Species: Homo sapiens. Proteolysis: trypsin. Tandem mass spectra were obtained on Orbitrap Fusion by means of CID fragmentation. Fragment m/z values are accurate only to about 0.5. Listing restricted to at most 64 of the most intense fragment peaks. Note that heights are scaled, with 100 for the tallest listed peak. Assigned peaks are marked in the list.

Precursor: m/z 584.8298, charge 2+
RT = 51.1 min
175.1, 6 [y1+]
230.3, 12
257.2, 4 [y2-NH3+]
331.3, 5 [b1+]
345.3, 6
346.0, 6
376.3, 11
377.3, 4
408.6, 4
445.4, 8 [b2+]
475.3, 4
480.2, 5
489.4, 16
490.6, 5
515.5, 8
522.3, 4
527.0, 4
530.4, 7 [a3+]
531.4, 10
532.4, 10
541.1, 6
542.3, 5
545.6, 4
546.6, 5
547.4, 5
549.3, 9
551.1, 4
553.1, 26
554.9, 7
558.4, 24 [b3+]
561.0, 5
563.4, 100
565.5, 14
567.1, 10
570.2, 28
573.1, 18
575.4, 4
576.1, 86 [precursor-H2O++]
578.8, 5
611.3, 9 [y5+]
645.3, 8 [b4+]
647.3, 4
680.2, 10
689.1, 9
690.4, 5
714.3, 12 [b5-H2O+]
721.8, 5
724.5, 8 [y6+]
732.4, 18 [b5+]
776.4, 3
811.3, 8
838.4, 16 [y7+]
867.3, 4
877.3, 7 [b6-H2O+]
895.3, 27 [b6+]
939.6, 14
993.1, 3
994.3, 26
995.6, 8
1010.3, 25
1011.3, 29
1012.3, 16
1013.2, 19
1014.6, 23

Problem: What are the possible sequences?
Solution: [TMT6plex]-TNISSYVR (prob. 0.99)

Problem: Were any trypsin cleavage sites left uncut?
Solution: None.

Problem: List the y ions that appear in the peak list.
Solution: y1, y5, y6 and y7.